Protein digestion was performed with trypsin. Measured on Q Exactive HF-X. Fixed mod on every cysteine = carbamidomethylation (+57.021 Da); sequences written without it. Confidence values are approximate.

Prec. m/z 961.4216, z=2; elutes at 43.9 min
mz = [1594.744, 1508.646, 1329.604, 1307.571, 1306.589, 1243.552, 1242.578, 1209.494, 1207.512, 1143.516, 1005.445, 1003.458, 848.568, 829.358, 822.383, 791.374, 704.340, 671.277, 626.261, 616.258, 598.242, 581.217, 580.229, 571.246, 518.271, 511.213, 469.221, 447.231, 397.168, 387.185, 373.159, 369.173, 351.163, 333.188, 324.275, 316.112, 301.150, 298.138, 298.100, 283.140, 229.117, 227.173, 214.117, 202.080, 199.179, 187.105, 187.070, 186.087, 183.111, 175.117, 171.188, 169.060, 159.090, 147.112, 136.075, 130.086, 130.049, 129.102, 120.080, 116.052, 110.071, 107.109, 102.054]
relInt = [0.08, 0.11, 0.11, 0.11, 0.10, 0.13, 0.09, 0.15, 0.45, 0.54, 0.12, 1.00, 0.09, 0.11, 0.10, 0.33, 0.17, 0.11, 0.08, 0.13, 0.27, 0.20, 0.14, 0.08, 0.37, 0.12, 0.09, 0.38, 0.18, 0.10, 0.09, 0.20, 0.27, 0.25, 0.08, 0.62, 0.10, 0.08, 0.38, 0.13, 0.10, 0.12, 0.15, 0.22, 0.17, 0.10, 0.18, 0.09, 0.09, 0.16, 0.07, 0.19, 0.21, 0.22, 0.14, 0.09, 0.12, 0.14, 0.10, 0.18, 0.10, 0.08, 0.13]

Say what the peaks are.
* 147.112 = y1 +K
* 333.188 = y2 +W
* 447.231 = y3 +N
* 518.271 = y4 +A
* 704.340 = y5 +W
* 791.374 = y6 +S
* 1003.458 = y8 +PD
* 1207.512 = y10 +GM(+15.99)
* 1306.589 = y11 +V
* 187.070 = b2 +EG
* 316.112 = b3 +E
* 616.258 = b6 +VNS
* 129.102 = y1-H2O
* 130.086 = y1-NH3
* 1143.516 = y10-CH4SO
* 1242.578 = y11-CH4SO
* 169.060 = b2-H2O
* 298.100 = b3-H2O
* 397.168 = b4-H2O
* 511.213 = b5-H2O
* 598.242 = b6-H2O
* 102.054 = a1
* 186.087 = internal AN
* 187.105 = internal SV
* 202.080 = internal NS
* 214.117 = internal VN
* 229.117 = internal EV
* 283.140 = internal VNS-H2O
* 301.150 = internal VNS
* 671.277 = internal PDSWAN
* 159.090 = imm W

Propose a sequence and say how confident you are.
{"EGEVNSVGM(+15.99)PDSWANWK": "very strong"}

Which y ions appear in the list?
y1, y2, y3, y4, y5, y6, y8, y10 and y11.

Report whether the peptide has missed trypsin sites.
Missed sites: 0.